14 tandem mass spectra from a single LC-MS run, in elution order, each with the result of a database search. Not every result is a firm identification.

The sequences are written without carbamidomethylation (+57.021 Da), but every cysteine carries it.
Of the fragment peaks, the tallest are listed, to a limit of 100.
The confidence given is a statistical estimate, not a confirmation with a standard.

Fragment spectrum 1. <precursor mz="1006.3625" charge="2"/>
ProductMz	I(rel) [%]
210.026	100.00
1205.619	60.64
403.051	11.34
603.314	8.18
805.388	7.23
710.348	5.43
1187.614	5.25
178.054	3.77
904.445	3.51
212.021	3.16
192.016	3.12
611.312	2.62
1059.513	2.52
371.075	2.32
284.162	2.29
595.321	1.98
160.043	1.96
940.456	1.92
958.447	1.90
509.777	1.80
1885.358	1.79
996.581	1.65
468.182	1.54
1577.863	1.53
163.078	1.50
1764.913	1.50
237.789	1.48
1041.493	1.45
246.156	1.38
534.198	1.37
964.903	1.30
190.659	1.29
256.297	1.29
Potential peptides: no confident match

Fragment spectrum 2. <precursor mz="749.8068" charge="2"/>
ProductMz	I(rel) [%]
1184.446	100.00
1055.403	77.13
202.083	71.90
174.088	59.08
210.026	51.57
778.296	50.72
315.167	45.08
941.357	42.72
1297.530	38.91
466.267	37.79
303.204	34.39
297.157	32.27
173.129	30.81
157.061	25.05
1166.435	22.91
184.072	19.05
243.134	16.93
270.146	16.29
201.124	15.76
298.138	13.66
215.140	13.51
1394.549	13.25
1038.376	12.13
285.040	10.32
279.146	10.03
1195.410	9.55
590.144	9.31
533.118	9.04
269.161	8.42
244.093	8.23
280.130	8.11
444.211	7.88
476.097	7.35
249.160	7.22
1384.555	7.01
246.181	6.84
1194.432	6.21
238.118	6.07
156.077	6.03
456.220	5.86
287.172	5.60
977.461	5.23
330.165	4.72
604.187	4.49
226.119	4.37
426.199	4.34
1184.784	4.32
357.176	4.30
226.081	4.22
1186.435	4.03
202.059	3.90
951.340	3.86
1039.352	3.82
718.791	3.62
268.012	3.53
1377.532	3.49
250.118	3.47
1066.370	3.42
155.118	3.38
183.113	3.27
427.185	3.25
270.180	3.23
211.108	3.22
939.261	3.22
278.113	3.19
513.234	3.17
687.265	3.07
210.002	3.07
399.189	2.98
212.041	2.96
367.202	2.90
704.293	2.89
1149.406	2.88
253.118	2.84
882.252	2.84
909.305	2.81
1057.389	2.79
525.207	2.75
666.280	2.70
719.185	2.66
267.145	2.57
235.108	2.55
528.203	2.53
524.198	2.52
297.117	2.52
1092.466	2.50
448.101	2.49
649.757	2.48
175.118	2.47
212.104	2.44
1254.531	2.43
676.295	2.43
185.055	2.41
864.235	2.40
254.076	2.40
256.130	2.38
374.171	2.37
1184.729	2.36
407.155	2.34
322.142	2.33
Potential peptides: none found

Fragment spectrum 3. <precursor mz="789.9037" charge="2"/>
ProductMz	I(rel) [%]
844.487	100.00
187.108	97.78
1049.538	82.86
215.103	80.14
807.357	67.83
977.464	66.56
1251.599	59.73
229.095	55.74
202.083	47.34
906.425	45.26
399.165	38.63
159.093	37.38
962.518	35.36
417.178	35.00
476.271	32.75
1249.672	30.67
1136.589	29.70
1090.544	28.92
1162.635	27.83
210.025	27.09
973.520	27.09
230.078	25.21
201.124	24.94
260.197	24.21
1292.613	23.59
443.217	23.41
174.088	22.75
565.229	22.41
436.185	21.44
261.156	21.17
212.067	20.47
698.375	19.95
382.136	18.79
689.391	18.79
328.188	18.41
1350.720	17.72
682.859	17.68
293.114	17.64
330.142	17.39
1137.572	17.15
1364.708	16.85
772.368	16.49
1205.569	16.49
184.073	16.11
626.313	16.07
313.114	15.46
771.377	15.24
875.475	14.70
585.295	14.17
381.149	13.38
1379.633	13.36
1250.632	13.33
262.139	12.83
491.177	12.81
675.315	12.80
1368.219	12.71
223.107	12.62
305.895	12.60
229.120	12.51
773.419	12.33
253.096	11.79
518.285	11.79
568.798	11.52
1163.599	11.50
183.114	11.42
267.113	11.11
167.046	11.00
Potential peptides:
#1 NNTSISSSVNVTLDK	very strong
Mods: none; Monoisotopic mass: 1577.7897 Da; Precursor error: +2.0 ppm
Interpreted peaks:
y10	1049.538
b2	229.095
b4-H2O	399.165
y9	962.518
b4	417.178
y4	476.271
y12	1249.672
y11	1162.635
b2-NH3	212.067
y6	689.391
y13	1350.720
b3	330.142
b3-NH3	313.114
y8	875.475
y2	262.139
Likely also present: NSSSDIAVLEECEK (2+), giving b2 202.083, y3 436.185, b5 491.177, y4 565.229, y6 807.357, y7 906.425, y8 977.464, y9 1090.544, y10 1205.569, y11 1292.613, y12 1379.633

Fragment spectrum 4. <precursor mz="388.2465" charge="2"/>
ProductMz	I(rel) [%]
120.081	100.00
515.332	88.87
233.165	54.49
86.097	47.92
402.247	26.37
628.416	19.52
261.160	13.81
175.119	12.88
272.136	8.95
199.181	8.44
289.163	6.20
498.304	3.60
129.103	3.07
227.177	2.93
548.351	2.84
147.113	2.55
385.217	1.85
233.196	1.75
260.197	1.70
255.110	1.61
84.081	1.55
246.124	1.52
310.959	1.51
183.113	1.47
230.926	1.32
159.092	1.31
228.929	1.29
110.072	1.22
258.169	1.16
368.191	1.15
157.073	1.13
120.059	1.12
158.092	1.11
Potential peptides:
#1 IFILGGR	weak
Interpreted peaks:
F immonium	120.081
y5	515.332
a2	233.165
L/I immonium	86.097
y4	402.247
b2	261.160
y1	175.119
y3-NH3	272.136
internal-IL-CO	199.181
y3	289.163
y5-NH3	498.304
internal-IL	227.177
y4-NH3	385.217
y5^2	258.169
y1-NH3	158.092

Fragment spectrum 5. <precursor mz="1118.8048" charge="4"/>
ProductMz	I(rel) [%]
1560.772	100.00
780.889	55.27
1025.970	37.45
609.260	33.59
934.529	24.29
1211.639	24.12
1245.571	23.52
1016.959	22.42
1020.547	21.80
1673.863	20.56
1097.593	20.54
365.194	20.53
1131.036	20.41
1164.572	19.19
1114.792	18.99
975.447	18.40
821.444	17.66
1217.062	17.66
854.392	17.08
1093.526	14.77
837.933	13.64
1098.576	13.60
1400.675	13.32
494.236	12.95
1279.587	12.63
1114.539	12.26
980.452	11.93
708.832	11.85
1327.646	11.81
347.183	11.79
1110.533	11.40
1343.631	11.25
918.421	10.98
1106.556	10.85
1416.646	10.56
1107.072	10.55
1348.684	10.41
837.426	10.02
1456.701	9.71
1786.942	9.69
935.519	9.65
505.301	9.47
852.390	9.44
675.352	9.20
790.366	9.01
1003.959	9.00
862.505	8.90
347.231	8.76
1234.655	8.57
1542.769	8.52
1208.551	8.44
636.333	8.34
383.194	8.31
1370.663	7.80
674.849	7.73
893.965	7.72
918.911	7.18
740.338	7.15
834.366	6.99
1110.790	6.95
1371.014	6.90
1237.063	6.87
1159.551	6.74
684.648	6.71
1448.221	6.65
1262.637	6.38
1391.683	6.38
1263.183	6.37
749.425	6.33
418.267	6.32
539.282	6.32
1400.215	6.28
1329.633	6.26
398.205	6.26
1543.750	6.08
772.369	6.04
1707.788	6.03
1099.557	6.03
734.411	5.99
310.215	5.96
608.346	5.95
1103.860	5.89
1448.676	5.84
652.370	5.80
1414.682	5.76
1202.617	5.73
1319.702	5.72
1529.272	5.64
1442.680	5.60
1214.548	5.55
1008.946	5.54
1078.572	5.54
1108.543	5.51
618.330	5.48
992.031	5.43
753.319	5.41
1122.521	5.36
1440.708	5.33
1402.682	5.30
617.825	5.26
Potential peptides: no peptide assigned

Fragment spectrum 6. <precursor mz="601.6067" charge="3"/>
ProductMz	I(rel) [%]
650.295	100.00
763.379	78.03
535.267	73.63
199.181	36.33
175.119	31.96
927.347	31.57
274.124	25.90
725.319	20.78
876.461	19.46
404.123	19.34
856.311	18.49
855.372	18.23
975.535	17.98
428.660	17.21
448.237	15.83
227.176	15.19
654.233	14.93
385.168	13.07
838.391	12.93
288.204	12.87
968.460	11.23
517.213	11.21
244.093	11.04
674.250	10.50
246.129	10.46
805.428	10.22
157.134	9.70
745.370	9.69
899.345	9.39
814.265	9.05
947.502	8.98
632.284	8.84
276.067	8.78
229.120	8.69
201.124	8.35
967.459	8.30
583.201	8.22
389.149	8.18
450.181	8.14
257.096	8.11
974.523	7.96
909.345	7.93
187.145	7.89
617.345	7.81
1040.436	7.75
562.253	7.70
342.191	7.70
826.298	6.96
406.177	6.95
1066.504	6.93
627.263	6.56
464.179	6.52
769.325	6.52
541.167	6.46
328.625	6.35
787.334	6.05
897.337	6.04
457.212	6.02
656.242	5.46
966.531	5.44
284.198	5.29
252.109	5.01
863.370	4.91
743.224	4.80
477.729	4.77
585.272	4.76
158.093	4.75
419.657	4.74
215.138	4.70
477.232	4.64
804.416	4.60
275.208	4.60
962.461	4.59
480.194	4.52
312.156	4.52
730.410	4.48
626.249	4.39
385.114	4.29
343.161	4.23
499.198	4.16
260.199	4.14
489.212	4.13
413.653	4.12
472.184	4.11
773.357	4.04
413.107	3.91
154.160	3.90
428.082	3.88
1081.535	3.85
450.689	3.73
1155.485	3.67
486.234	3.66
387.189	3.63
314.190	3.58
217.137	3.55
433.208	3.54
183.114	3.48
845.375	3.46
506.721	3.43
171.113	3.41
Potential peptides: unknown

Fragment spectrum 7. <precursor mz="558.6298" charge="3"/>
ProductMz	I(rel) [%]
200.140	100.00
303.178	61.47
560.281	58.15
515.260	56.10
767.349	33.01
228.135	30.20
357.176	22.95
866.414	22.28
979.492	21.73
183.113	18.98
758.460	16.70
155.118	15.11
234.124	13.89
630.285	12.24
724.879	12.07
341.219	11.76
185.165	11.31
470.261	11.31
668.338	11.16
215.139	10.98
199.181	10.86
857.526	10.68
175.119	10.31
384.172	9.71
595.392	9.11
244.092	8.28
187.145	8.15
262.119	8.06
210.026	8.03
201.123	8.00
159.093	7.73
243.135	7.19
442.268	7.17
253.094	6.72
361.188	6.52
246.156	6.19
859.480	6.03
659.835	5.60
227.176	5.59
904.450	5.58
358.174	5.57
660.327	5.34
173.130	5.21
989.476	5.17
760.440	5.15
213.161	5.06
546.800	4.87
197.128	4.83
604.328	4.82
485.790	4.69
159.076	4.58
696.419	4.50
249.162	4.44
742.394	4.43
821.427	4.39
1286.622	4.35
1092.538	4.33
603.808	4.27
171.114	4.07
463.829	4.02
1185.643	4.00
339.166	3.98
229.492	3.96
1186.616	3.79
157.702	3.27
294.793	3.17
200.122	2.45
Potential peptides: unidentified

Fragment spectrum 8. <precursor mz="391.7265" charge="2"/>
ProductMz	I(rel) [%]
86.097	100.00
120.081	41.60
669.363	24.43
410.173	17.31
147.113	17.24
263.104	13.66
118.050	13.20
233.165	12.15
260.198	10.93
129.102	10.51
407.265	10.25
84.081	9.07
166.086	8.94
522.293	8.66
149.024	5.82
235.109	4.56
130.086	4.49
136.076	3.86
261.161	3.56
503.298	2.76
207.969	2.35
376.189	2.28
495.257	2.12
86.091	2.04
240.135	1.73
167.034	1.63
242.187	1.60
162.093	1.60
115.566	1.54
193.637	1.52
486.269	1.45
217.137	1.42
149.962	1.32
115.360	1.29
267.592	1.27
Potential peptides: unknown

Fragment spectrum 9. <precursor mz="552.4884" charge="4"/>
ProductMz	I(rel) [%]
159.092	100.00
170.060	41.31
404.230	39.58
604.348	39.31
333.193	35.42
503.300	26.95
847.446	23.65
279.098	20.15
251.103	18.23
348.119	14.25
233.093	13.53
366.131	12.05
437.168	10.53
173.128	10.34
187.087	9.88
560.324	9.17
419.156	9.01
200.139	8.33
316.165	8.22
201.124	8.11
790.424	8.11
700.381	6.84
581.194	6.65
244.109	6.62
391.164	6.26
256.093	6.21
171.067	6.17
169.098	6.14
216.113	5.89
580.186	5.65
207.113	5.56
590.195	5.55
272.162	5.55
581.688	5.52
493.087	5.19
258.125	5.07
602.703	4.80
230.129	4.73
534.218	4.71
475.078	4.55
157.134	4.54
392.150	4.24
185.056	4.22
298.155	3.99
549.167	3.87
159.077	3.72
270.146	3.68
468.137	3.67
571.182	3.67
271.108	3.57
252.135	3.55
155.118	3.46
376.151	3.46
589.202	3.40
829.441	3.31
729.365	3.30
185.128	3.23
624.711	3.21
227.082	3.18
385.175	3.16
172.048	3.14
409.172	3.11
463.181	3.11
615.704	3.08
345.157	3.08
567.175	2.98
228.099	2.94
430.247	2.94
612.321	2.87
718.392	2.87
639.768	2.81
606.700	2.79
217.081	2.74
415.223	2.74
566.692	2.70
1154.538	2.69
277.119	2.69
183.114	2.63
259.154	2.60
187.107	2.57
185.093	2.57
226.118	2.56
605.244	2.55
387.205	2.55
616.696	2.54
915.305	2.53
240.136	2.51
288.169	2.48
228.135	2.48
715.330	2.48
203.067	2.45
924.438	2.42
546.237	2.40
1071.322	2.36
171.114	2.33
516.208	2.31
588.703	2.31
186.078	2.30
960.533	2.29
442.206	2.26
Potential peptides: none found

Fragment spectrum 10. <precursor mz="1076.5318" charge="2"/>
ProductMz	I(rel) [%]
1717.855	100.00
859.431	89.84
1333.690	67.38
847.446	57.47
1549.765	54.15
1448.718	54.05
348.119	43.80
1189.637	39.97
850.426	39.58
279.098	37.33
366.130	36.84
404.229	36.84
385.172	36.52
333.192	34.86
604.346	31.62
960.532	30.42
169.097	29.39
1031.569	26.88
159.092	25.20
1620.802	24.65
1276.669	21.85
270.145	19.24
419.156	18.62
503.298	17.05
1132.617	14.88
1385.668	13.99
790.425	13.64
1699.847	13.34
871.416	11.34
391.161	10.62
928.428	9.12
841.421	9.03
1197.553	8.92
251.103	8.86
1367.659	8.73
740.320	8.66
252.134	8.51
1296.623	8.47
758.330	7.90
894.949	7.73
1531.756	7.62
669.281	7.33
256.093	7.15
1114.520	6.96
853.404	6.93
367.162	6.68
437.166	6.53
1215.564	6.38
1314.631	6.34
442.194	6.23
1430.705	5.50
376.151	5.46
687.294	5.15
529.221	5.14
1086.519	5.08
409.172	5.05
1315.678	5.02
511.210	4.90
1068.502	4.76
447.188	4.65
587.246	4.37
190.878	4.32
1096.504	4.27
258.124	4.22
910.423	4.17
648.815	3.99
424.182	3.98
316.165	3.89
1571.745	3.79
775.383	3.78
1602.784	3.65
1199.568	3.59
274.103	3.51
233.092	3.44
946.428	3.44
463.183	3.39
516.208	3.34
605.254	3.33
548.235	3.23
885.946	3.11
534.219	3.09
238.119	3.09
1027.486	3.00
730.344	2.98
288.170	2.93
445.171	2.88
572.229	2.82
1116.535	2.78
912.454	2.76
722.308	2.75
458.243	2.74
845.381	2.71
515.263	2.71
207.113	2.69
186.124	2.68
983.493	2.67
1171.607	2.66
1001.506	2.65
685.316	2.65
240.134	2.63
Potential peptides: unidentified
A peptide near this m/z would explain some peaks: YDSAPATDGSGTALGWTVAWK (2+), giving b2 279.098, y2 333.192, b3 366.130, y3 404.229, b4 437.166, y4 503.298, b5 534.219, y5 604.346, b6 605.254, y6 790.425, y7 847.446, y8 960.532, y9 1031.569, y10 1132.617, y11 1189.637, y12 1276.669, y13 1333.690, y14 1448.718, y15 1549.765, y16 1620.802, y17 1717.855

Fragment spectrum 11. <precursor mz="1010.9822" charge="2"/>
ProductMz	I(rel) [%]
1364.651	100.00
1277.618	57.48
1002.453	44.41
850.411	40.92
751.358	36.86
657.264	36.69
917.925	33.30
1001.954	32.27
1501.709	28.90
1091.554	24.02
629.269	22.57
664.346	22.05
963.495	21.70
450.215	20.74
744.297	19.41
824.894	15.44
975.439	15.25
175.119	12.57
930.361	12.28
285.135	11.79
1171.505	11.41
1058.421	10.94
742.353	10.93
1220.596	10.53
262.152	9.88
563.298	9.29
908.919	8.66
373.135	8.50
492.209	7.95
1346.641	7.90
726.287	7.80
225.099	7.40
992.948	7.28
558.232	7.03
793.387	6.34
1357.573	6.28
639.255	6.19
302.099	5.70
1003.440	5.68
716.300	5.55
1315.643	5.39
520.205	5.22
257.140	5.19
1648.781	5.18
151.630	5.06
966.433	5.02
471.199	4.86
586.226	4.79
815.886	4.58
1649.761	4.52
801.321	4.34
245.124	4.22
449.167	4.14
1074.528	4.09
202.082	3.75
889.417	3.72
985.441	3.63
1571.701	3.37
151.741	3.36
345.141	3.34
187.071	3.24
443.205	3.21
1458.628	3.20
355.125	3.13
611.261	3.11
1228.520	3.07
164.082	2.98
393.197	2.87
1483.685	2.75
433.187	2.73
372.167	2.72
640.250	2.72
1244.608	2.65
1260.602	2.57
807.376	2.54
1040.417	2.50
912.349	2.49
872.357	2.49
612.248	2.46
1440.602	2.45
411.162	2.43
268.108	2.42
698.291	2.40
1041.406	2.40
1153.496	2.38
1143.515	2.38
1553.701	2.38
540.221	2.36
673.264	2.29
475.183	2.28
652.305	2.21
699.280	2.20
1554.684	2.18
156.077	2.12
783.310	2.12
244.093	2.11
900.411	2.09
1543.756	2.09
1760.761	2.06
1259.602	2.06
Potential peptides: unknown

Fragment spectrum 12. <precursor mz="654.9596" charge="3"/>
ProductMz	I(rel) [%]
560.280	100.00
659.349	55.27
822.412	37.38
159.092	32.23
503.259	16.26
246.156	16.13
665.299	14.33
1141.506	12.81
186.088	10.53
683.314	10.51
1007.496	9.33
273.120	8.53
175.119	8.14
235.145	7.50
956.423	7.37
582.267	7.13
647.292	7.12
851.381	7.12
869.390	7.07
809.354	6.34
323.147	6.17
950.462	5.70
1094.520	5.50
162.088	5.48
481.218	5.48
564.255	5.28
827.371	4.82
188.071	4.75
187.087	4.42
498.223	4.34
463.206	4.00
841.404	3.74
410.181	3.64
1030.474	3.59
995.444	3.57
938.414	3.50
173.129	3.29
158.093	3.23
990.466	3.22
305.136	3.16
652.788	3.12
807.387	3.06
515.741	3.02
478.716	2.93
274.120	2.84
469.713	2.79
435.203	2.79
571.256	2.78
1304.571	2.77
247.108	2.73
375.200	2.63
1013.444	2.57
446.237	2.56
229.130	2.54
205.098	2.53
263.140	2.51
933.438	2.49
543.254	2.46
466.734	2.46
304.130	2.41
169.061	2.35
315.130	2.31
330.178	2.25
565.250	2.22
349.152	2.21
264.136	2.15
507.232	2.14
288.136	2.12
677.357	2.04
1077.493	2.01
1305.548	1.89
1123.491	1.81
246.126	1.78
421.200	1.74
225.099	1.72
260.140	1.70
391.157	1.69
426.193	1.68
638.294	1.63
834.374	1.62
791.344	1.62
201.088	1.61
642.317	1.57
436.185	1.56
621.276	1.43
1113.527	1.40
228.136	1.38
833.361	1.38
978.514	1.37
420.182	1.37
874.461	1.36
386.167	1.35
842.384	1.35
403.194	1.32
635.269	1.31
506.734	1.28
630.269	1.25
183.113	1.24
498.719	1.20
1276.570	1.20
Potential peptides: no peptide assigned
A peptide near this m/z would explain some peaks: NAHSATTWSGQYVGGAEAR (3+), giving y1 175.119, b2 186.088, y2 246.156, b3 323.147, y3 375.200, b4 410.181, y4 446.237, b5 481.218, y5 503.259, y6 560.280, b6 582.267, y7 659.349, b7 683.314, y8 822.412, b8 869.390, b9 956.423, y10 1007.496, b10 1013.444, y11 1094.520, b11 1141.506, b12 1304.571

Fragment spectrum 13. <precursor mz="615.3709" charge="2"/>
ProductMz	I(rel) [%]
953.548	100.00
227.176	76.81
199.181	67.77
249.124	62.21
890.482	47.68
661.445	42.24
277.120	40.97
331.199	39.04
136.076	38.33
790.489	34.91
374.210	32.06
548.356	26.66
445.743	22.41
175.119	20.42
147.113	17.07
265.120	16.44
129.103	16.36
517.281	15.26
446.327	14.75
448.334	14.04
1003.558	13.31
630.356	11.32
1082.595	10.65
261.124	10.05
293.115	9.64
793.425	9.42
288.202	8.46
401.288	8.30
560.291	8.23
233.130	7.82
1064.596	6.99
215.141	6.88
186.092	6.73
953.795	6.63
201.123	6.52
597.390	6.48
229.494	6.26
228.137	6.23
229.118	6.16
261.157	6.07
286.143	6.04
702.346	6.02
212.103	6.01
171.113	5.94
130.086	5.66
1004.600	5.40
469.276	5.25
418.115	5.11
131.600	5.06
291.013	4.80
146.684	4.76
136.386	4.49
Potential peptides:
#1 ILLPYLWPSK	very strong
Mods: none; Monoisotopic mass: 1228.7220 Da; Precursor error: +4.3 ppm
Interpreted peaks:
b2	227.176
a2	199.181
y7	890.482
y3	331.199
Y immonium	136.076
internal-LPY	374.210
y7^2	445.743
y1	147.113
y1-H2O	129.103
y4	517.281
y8	1003.558
y5	630.356
y6	793.425
internal-PYLW	560.291
y1-NH3	130.086
Likely also present: FEYELFLLR (2+), giving y1 175.119, b2 277.120, y2 288.202, y3 401.288, y4 548.356, y5 661.445, y6 790.489, y7 953.548, y8 1082.595

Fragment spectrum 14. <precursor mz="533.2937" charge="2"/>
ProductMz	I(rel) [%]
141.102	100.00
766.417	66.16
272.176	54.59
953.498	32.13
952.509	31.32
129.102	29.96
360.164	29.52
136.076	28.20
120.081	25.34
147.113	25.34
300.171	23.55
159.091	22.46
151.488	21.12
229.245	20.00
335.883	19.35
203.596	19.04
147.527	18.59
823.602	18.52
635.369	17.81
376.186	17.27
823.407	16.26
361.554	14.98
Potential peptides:
#1 IWMLDFIK	moderate
Interpreted peaks:
y6	766.417
a2	272.176
y7	952.509
y1-H2O	129.102
F immonium	120.081
y1	147.113
b2	300.171
W immonium	159.091
y5	635.369
internal-LDF	376.186

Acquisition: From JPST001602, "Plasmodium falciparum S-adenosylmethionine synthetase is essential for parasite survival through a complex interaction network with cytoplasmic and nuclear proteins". Sample details: organism: Plasmodium falciparum; strain: NF54; extract: streptavidin pull-down of biotinylated proteins; method: nanoLC-MS/MS Orbitrap Exploris 480 DDA positive mode. The proteins underwent trypsin digestion. Spectra were acquired by HCD fragmentation.